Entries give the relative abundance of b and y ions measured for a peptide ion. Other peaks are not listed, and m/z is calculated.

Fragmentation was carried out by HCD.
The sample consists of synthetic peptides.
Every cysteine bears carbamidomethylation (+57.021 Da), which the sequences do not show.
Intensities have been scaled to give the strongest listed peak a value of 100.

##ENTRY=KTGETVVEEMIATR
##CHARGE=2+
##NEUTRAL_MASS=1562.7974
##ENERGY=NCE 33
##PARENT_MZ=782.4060
MZ	Intensity	Ion
175.119	56.9	y1
230.150	16.4	b2
276.167	10.6	y2
347.204	18.6	y3
416.214	16.6	b4
460.288	9.8	y4
517.262	7.8	b5
591.328	28.7	y5
616.330	15.1	b6
715.398	16.1	b7
720.371	34.3	y6
844.441	5.4	b8
849.413	60.4	y7
948.482	100.0	y8
1047.550	43.9	y9
1104.524	7.4	b10
1148.598	59.7	y10
1277.641	9.8	y11
1334.662	57.7	y12
1435.710	44.3	y13
$$$$

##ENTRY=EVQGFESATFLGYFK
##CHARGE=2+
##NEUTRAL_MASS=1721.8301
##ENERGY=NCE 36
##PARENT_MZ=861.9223
MZ	Intensity	Ion
147.113	65.8	y1
229.118	13.3	b2
294.181	93.3	y2
457.245	54.5	y3
514.266	100.0	y4
627.350	45.8	y5
774.419	31.2	y6
875.466	26.2	y7
946.503	17.9	y8
1033.535	27.1	y9
1162.578	25.0	y10
1366.668	13.0	y12
$$$$

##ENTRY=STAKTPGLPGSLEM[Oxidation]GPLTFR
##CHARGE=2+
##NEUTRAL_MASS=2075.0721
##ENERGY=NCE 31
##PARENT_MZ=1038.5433
MZ	Intensity	Ion
175.119	5.0	y1
189.087	2.9	b2
388.219	37.9	b4
489.267	100.0	b5
660.834	17.4	y12^2+
756.425	33.7	b8
794.414	19.8	y15^2+
837.429	4.9	y7
844.937	10.8	y16^2+
908.985	3.6	y17^2+
944.503	5.2	y18^2+
966.471	4.0	y8
997.531	5.1	b11
1320.662	95.0	y12
1433.746	4.1	y13
1587.820	82.1	y15
1688.868	9.6	y16
$$$$

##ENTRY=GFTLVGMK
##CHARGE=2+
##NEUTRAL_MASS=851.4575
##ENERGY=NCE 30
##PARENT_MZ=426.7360
MZ	Intensity	Ion
147.113	24.9	y1
205.097	28.5	b2
274.167	1.3	y5^2+
278.153	13.4	y2
306.145	12.4	b3
335.175	55.6	y3
434.243	66.7	y4
547.327	35.7	y5
648.375	100.0	y6
$$$$

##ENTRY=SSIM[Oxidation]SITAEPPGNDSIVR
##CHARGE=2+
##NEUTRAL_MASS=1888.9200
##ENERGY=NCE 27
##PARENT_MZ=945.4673
MZ	Intensity	Ion
175.119	1.9	y1
288.155	2.2	b3
435.191	7.4	b4
474.303	1.9	y4
522.223	4.2	b5
635.307	2.7	b6
736.355	1.7	b7
760.395	2.1	y7
807.392	2.2	b8
857.448	4.1	y8
936.434	7.6	b9
954.500	100.0	y9
1083.543	17.6	y10
1154.580	13.1	y11
1255.628	35.8	y12
1368.712	3.7	y13
1455.744	6.9	y14
1602.779	1.3	y15
$$$$

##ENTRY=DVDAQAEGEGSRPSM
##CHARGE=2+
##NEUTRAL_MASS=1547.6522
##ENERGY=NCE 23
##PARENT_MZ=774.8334
MZ	Intensity	Ion
215.103	25.3	b2
237.090	2.0	y2
330.130	55.6	b3
334.143	91.6	y3
401.167	43.5	b4
490.244	22.9	y4
529.225	37.2	b5
574.754	13.5	y11^2+
577.276	10.9	y5
600.262	43.2	b6
608.265	6.1	b12^2+
610.272	15.2	y12^2+
634.298	56.2	y6
667.786	16.7	y13^2+
700.308	7.8	b14^2+
729.305	27.8	b7
763.340	17.9	y7
786.326	7.0	b8
820.362	100.0	y8
915.369	16.3	b9
949.404	71.0	y9
972.391	3.1	b10
1020.441	96.4	y10
1059.422	5.9	b11
1148.500	30.5	y11
1215.524	43.0	b12
1219.537	8.7	y12
1334.564	8.6	y13
$$$$

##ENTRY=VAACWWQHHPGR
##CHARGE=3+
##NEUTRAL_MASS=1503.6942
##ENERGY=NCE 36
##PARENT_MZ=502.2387
MZ	Intensity	Ion
171.113	40.6	b2
175.119	36.3	y1
232.140	3.8	y2
233.630	3.5	y4^2+
242.150	5.0	b3
302.159	5.1	y5^2+
329.193	100.0	y3
459.228	10.0	y7^2+
466.252	54.8	y4
552.268	14.7	y8^2+
603.311	52.6	y5
632.283	12.6	y9^2+
667.802	9.9	y10^2+
703.320	13.0	y11^2+
731.370	34.3	y6
917.449	35.7	y7
1103.528	14.6	y8
$$$$

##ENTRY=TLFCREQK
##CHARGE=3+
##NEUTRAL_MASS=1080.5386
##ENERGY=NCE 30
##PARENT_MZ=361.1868
MZ	Intensity	Ion
147.113	47.0	y1
215.139	15.1	b2
275.171	5.8	y2
360.677	25.2	y5^2+
434.211	100.0	y6^2+
490.753	16.0	y7^2+
560.315	16.6	y4
720.346	58.2	y5
867.414	16.0	y6
$$$$

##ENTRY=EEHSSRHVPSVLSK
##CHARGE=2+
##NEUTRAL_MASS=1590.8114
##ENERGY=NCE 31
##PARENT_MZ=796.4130
MZ	Intensity	Ion
147.113	8.9	y1
234.145	29.9	y2
347.229	32.6	y3
396.151	8.8	b3
432.191	2.3	b7^2+
446.297	6.3	y4
481.726	15.2	b8^2+
483.183	2.6	b4
530.252	2.3	b9^2+
533.329	4.5	y5
573.768	23.0	b10^2+
623.302	41.4	b11^2+
630.382	83.8	y6
667.370	31.7	y12^2+
679.844	45.4	b12^2+
723.360	20.4	b13^2+
726.317	7.8	b6
729.451	7.9	y7
731.892	12.9	y13^2+
863.375	12.2	b7
866.509	4.5	y8
962.444	100.0	b8
1059.497	2.9	b9
1109.643	3.4	y10
1146.529	4.3	b10
1196.675	10.0	y11
1245.597	19.5	b11
1358.681	16.0	b12
1445.713	3.3	b13
$$$$

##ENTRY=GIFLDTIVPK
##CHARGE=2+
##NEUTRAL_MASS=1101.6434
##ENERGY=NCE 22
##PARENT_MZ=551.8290
MZ	Intensity	Ion
147.113	2.2	y1
171.113	34.0	b2
244.166	60.7	y2
318.181	42.1	b3
343.234	13.4	y3
393.242	0.5	y7^2+
431.265	9.0	b4
456.318	2.8	y4
466.776	100.0	y8^2+
523.318	1.0	y9^2+
546.292	3.0	b5
557.366	9.3	y5
647.340	2.6	b6
672.393	59.7	y6
760.424	5.7	b7
785.477	43.9	y7
859.492	11.3	b8
932.545	66.7	y8
956.545	0.8	b9
$$$$

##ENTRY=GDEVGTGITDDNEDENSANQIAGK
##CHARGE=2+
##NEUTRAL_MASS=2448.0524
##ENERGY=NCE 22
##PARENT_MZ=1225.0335
MZ	Intensity	Ion
147.113	4.5	y1
173.056	3.1	b2
204.134	56.5	y2
275.171	100.0	y3
302.098	18.3	b3
388.255	38.7	y4
401.167	18.4	b4
458.188	6.5	b5
516.314	17.2	y5
559.236	18.8	b6
616.257	17.1	b7
630.357	33.9	y6
701.394	19.2	y7
729.341	51.5	b8
788.426	28.4	y8
830.389	20.1	b9
902.469	21.6	y9
945.416	12.9	b10
945.919	4.4	y18^2+
996.443	26.7	y19^2+
1024.954	91.7	y20^2+
1031.512	16.4	y10
1060.443	13.0	b11
1074.488	24.6	y21^2+
1139.009	9.3	y22^2+
1146.539	27.2	y11
1174.486	4.3	b12
1275.581	15.5	y12
1303.528	11.2	b13
1389.624	12.8	y13
1418.555	8.3	b14
1504.651	16.7	y14
1547.598	5.9	b15
1619.678	18.7	y15
1661.641	5.1	b16
1720.726	52.4	y16
1833.810	3.6	y17
1890.831	12.0	y18
$$$$